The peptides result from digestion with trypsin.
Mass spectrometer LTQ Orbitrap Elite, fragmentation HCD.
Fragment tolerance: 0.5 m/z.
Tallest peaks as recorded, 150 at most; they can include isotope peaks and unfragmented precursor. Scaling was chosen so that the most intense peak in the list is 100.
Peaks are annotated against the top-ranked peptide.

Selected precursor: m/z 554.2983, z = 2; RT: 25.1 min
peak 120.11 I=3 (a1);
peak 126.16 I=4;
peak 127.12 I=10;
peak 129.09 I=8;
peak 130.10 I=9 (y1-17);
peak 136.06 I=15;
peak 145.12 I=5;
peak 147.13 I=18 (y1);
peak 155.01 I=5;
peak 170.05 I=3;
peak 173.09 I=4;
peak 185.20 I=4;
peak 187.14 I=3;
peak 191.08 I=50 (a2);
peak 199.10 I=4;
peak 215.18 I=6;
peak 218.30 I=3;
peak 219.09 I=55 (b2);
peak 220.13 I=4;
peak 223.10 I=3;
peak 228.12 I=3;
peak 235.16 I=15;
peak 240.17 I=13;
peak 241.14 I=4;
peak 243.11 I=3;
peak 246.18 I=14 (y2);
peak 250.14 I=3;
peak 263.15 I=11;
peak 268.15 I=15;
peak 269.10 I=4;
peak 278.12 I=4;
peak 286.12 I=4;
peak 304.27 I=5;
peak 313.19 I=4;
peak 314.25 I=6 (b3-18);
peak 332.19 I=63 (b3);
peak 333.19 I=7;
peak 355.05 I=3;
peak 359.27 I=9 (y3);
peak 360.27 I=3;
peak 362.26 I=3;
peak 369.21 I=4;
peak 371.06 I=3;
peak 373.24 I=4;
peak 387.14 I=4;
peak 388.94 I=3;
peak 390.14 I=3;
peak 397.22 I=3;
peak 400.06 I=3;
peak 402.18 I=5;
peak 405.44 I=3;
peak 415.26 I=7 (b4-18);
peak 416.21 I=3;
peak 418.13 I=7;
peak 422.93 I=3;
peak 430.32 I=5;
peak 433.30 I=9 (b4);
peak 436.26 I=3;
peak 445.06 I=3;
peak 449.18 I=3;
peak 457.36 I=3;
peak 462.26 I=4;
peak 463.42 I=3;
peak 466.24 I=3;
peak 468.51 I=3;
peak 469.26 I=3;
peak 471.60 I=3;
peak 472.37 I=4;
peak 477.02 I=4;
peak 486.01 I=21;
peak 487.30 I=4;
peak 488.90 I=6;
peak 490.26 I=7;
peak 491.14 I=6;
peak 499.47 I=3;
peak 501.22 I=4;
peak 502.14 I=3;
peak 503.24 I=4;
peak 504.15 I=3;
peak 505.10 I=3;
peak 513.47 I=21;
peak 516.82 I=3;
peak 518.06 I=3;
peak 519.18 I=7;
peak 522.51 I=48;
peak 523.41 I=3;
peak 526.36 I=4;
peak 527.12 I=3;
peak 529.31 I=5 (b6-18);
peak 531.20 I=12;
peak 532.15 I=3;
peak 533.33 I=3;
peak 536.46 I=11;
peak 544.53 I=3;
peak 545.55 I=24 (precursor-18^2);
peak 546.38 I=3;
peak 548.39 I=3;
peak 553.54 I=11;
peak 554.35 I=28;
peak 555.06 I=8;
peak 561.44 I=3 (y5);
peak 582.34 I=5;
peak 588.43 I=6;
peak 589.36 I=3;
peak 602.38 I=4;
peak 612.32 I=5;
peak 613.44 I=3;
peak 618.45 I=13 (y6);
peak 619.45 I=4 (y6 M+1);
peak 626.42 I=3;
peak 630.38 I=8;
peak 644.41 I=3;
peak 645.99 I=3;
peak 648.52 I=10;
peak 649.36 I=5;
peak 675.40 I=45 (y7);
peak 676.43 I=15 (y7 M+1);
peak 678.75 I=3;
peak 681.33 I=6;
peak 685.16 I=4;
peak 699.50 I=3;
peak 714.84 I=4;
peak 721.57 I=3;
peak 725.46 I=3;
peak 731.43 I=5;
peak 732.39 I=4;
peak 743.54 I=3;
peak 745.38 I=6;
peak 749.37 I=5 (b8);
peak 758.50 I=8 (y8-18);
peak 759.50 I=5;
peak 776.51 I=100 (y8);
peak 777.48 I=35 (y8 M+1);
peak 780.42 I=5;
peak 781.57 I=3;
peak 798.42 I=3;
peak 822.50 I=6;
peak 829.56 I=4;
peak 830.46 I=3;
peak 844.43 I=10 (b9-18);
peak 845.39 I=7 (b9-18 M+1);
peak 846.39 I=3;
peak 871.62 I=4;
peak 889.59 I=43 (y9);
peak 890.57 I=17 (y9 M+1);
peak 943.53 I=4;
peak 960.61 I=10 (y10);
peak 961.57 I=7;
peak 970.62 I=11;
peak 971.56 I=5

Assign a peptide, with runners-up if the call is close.
- M(ox)ALTGGAMLVK, 99%

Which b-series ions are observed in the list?
b2, b3, b4 and b8.